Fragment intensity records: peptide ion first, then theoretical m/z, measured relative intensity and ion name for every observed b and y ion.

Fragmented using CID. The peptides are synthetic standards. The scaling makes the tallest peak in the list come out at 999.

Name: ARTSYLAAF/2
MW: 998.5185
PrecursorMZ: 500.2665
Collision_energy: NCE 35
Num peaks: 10
166.0863 290 y1
237.1234 200 y2
308.1605 60 y3
382.2085 80 b7^2
417.7271 999 b8^2
421.2445 50 y4
579.2885 60 b5
692.3726 130 b6
763.4097 380 b7
834.4468 739 b8

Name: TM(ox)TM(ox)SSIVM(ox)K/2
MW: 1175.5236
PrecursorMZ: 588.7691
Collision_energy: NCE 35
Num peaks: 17
249.0903 262 b2
294.1482 200 y2
350.1380 62 b3
393.2166 275 y3
414.2037 12 y7^2
464.7275 50 y8^2
497.1734 112 b4
506.3007 137 y4
538.2452 187 y9^2
593.3327 25 y5
671.2375 12 b6
680.3647 287 y6
784.3215 50 b7
827.4001 162 y7
883.3900 62 b8
928.4478 999 y8
1030.4254 87 b9

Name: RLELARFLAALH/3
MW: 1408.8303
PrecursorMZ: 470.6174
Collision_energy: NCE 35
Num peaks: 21
156.0768 130 y1
262.6632 10 y5^2
269.1608 30 y2
270.1924 20 b2
336.1974 10 y6^2
340.1979 70 y3
370.2323 110 b6^2
399.2350 160 b3
414.2480 60 y7^2
443.7665 120 b7^2
449.7665 190 y8^2
500.3085 20 b8^2
506.3085 40 y9^2
524.3191 20 y5
535.8271 40 b9^2
571.3456 270 b10^2
583.3562 20 b5
627.3719 70 y11^2
627.8877 999 b11^2
739.4573 10 b6
827.4886 10 y7

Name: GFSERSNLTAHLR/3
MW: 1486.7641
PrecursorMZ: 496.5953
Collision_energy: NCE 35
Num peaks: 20
175.1190 30 y1
205.0972 50 b2
213.1346 40 y3^2
248.6532 30 y4^2
288.2030 40 y2
292.1292 10 b3
299.1770 60 y5^2
355.7190 20 y6^2
425.2619 140 y3
446.2196 50 b8^2
534.3071 50 y9^2
577.2729 10 b5
597.3467 250 y5
598.8284 130 y10^2
600.7914 30 b11^2
642.3444 999 y11^2
657.3335 20 b12^2
710.4308 20 y6
778.3478 60 b7
891.4319 40 b8

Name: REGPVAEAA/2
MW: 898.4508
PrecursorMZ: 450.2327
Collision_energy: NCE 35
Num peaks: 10
161.0921 50 y2
290.1347 30 y3
361.1718 40 y4
370.1903 50 b7^2
405.7089 999 b8^2
440.2252 40 b4
539.2936 70 b5
610.3307 70 b6
739.3734 180 b7
810.4105 30 b8

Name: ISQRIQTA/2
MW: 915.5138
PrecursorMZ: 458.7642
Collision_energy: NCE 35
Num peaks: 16
191.1026 322 y2
201.1234 258 b2
319.1612 97 y3
329.1819 32 b3
358.7061 129 y6^2
363.7165 64 b6^2
402.2221 129 y7^2
414.2403 999 b7^2
432.2453 129 y4
485.2831 161 b4
588.3464 97 y5
598.3671 193 b5
716.4050 290 y6
726.4257 612 b6
803.4370 161 y7
827.4734 64 b7

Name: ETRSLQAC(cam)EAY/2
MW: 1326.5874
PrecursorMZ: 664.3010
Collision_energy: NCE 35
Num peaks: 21
253.1183 90 y2
382.1609 50 y3
387.1987 40 b3
393.7089 10 b7^2
473.7242 50 b8^2
474.2307 30 b4
538.2455 190 b9^2
542.1915 200 y4
573.7640 999 b10^2
587.3148 90 b5
613.2286 190 y5
715.3734 270 b6
741.2872 80 y6
786.4105 230 b7
854.3713 10 y7
941.4033 40 y8
946.4411 150 b8
1075.4836 170 b9
1097.5044 10 y9
1146.5208 70 b10
1198.5521 20 y10

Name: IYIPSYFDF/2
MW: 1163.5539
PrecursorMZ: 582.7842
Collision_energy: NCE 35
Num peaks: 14
166.0863 20 y1
277.1547 420 b2
281.1132 80 y2
390.2387 470 b3
428.1816 210 y3
487.2915 110 b4
574.3235 120 b5
591.2449 10 y4
678.2770 50 y5
737.3868 290 b6
775.3297 999 y6
884.4553 110 b7
888.4138 20 y7
999.4822 240 b8

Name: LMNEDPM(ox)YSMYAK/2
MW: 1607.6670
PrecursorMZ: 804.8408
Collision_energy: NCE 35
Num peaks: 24
245.1318 30 b2
359.1747 130 b3
381.2133 60 y3
455.1959 10 y7^2
488.2173 70 b4
503.7223 30 y8^2
512.2537 70 y4
561.2357 30 y9^2
599.2858 170 y5
603.2443 310 b5
682.7785 400 y11^2
748.2988 120 y12^2
762.3491 90 y6
847.3325 30 b7
909.3845 20 y7
1006.4373 999 y8
1010.3958 80 b8
1097.4279 40 b9
1121.4642 509 y9
1228.4683 40 b10
1250.5068 140 y10
1364.5497 230 y11
1391.5316 40 b11
1462.5687 30 b12

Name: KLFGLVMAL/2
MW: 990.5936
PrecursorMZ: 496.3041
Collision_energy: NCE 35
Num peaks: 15
203.1390 362 y2
242.1863 110 b2
329.7180 22 b6^2
334.1795 274 y3
389.2547 132 b3
395.2382 99 b7^2
430.7568 999 b8^2
433.2479 582 y4
446.2762 99 b4
559.3602 746 b5
603.3535 88 y6
658.4286 428 b6
750.4219 154 y7
789.4691 461 b7
860.5063 714 b8

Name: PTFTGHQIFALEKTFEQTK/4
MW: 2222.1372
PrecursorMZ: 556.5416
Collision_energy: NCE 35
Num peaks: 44
199.1077 30 b2
321.1557 60 b6^2
346.1761 20 b3
376.2191 30 y3
377.1925 40 y6^2
385.1850 90 b7^2
398.8837 10 y10^3
441.7271 80 b8^2
447.2238 10 b4
447.9065 20 y11^3
485.6012 20 y12^3
490.9295 10 b13^3
504.2453 40 b5
505.2617 60 y4
515.2612 30 b9^2
524.6121 40 b14^3
528.2874 90 y13^3
550.7798 20 b10^2
562.3033 30 y9^2
573.9737 60 y14^3
592.9808 110 y15^3
597.8219 80 y10^2
607.3218 30 b11^2
616.6490 20 b16^3
626.6634 110 y16^3
641.3042 70 b6
652.3301 90 y5
659.3353 40 b17^3
671.8431 310 b12^2
675.6862 999 y17^3
693.0178 30 b18^3
709.3688 579 y18^3
727.8981 230 y12^2
735.8906 50 b13^2
753.3777 130 y6
769.3628 30 b7
786.4145 20 b14^2
791.9274 150 y13^2
860.4568 10 y14^2
881.4727 20 y7
882.4468 30 b8
888.9676 40 y15^2
939.4915 40 y16^2
1010.5153 10 y8

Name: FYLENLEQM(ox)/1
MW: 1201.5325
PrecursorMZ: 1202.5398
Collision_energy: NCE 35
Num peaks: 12
423.1544 70 y3
424.2231 40 b3
536.2385 140 y4
553.2657 70 b4
650.2814 609 y5
667.3086 110 b5
779.3240 250 y6
780.3926 519 b6
892.4081 999 y7
909.4352 509 b7
1037.4939 629 b8
1055.4714 20 y8

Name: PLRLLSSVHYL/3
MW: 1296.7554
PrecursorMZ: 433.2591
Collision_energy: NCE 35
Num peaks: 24
184.1263 10 b3^2
211.1441 20 b2
240.6683 30 b4^2
295.1652 280 y2
297.2103 170 b5^2
309.6659 40 y5^2
340.7263 80 b6^2
353.1819 50 y6^2
367.2452 50 b3
384.2423 70 b7^2
409.7240 30 y7^2
466.2660 10 y8^2
480.3293 60 b4
502.3060 999 b9^2
531.2925 50 y4
544.3166 220 y9^2
583.8376 220 b10^2
593.4133 390 b5
600.8586 310 y10^2
618.3246 100 y5
680.4454 20 b6
705.3566 190 y6
767.4774 20 b7
866.5458 170 b8

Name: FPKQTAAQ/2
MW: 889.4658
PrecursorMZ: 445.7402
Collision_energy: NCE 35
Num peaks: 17
147.0764 420 y1
218.1135 210 y2
245.1284 60 b2
289.1506 40 y3
301.6685 10 b5^2
323.6796 70 y6^2
337.1870 40 b6^2
372.2060 669 y7^2
373.2234 100 b3
390.1983 50 y4
501.2820 60 b4
518.2569 20 y5
602.3297 50 b5
646.3519 220 y6
673.3668 320 b6
743.4046 130 y7
744.4039 999 b7